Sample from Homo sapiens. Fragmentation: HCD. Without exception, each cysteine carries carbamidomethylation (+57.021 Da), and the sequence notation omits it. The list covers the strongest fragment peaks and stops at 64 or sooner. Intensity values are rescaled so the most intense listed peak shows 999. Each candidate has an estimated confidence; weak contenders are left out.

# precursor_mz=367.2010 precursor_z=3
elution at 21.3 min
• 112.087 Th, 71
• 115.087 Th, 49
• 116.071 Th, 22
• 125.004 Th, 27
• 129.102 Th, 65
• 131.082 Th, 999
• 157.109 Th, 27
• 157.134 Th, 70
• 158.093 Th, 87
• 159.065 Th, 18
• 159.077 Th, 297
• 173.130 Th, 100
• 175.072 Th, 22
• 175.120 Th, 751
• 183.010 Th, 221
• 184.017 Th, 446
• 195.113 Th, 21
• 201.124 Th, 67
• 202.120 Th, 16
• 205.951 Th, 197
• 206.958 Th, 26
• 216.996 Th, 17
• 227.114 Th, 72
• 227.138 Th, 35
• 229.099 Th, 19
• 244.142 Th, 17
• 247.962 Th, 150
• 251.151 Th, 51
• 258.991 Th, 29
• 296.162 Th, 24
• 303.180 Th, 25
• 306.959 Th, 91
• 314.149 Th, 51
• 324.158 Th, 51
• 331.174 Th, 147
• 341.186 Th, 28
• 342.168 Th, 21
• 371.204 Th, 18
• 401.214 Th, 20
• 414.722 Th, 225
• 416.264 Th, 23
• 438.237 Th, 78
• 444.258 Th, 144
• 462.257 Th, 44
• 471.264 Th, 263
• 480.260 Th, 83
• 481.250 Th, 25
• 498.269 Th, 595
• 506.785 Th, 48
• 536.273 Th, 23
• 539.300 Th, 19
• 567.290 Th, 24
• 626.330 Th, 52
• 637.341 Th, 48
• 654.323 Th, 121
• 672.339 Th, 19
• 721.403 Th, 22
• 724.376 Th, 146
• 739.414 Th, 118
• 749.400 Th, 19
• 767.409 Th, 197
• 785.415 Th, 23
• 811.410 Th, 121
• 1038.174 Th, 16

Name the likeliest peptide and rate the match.
SALSSRPPER
Confidence in the match: near certain
Lower-ranked matches: none in contention

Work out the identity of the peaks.
- immonium R-NH3, 112.087
- a2+, 131.082
- y1-H2O+, 157.109
- y1-NH3+, 158.093
- b2+, 159.077
- int(LS-CO), 173.130
- int(SS), 175.072
- y1+, 175.120
- int(PP), 195.113
- int(LS), 201.124
- int(SR), 244.142
- int(PPE), 324.158
- int(SSR), 331.174
- b4-H2O+, 341.186
- y6++, 371.204
- y3+, 401.214
- y7++, 414.722
- int(LSSR), 444.258
- y8-H2O++, 462.257
- y8++, 471.264
- y4-H2O+, 480.260
- y4+, 498.269
- y9++, 506.785
- y5-NH3+, 637.341
- y6-NH3+, 724.376
- y7-NH3+, 811.410